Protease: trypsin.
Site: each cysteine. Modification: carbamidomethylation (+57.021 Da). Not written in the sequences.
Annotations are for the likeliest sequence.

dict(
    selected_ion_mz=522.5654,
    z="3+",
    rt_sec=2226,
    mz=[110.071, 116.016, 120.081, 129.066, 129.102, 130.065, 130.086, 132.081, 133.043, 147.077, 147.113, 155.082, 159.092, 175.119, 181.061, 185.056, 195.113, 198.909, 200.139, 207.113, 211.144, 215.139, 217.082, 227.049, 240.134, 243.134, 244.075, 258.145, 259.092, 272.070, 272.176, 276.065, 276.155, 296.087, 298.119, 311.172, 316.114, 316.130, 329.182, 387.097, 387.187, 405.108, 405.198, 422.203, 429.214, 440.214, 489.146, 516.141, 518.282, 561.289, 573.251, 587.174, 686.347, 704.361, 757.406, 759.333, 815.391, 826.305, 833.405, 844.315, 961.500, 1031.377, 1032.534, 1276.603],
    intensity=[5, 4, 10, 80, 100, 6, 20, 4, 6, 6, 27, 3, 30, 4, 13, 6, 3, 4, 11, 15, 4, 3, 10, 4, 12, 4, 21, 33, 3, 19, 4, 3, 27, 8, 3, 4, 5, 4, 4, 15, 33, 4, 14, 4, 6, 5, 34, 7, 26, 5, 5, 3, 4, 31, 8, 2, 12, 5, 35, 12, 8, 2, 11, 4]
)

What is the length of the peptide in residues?
12 amino acid residues.

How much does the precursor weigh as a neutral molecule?
The expression (m/z − 1.00728) × 3 evaluates to 1564.674 Da.

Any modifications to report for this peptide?
None.

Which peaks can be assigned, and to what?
[(147.113, "y1 +K"), (276.155, "y2 +E"), (405.198, "y3 +E"), (518.282, "y4 +I"), (704.361, "y5 +W"), (833.405, "y6 +E"), (961.500, "y7 +K"), (1032.534, "y8 +A"), (1276.603, "y10 +DE"), (405.108, "b3 +ECD"), (129.102, "y1-H2O"), (130.086, "y1-NH3"), (258.145, "y2-H2O"), (387.187, "y3-H2O"), (686.347, "y5-H2O"), (815.391, "y6-H2O"), (272.070, "b2-H2O"), (387.097, "b3-H2O"), (516.141, "b4-H2O"), (587.174, "b5-H2O"), (844.315, "b7-H2O"), (1031.377, "b8-NH3"), (200.139, "int. AK"), (215.139, "int. IE-CO"), (243.134, "int. IE"), (259.092, "int. EE"), (276.065, "int. CD"), (298.119, "int. EW-H2O"), (311.172, "int. EAK-H2O"), (316.114, "int. DEA"), (316.130, "int. EW"), (329.182, "int. EAK"), (429.214, "int. EWI"), (133.043, "immonium C(cam)"), (159.092, "immonium W")]

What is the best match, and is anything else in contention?
* ECDEAKEWIEEK | 99%